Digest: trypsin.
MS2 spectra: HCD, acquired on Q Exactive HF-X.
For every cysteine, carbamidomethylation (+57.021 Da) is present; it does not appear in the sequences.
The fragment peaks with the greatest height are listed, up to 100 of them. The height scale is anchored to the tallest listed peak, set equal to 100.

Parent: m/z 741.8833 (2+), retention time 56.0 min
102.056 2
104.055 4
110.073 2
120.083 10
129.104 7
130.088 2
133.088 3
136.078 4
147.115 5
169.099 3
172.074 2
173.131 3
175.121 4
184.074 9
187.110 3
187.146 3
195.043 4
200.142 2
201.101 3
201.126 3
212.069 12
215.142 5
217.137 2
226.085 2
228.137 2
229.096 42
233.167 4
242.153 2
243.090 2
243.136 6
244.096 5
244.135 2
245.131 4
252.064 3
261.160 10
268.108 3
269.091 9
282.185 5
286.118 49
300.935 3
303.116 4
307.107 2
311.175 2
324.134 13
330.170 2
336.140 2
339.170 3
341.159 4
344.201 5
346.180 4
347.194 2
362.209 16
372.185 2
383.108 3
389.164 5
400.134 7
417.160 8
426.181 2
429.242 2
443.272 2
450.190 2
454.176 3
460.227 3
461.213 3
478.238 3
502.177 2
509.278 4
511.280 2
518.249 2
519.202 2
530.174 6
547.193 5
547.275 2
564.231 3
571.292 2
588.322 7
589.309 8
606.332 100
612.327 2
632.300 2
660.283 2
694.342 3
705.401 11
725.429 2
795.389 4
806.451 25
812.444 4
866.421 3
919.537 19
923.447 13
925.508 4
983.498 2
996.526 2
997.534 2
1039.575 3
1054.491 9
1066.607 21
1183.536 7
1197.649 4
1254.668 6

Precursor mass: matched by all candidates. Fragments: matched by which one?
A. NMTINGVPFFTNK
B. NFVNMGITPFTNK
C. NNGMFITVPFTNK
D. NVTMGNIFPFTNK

It is C, NNGMFITVPFTNK. Ion types: b and y; matched: 5 for A, 5 for B, 15 for C and 5 for D.

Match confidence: 99%
Marked peaks: 147.115 (y1), 261.160 (y2), 362.209 (y3), 509.278 (y4), 606.332 (y5), 705.401 (y6), 806.451 (y7), 919.537 (y8), 1066.607 (y9), 1197.649 (y10), 1254.668 (y11), 229.096 (b2), 286.118 (b3), 417.160 (b4), 564.231 (b5), 129.104 (y1-H2O), 130.088 (y1-NH3), 244.135 (y2-NH3), 588.322 (y5-H2O), 589.309 (y5-NH3), 344.201 (y6-H2O^2), 212.069 (b2-NH3), 268.108 (b3-H2O), 269.091 (b3-NH3), 400.134 (b4-NH3), 660.283 (b6-NH3), 201.101 (a2), 389.164 (a4), 172.074 (int NG), 173.131 (int TV-CO), 187.146 (int IT-CO), 201.126 (int TV), 215.142 (int IT), 217.137 (int PF-CO), 245.131 (int PF), 303.116 (int NGM), 336.140 (int GMF), 346.180 (int PFT), 450.190 (int NGMF), 460.227 (int PFTN), 104.055 (imm. M), 120.083 (imm. F)
Likely interfering peptide: VSIEMGATFGWER (2+), giving 175.121 (y1), 187.110 (b2), 429.242 (b4), 694.342 (y5), 795.389 (y6), 866.421 (y7), 923.447 (y8), 1054.491 (y9), 1183.536 (y10)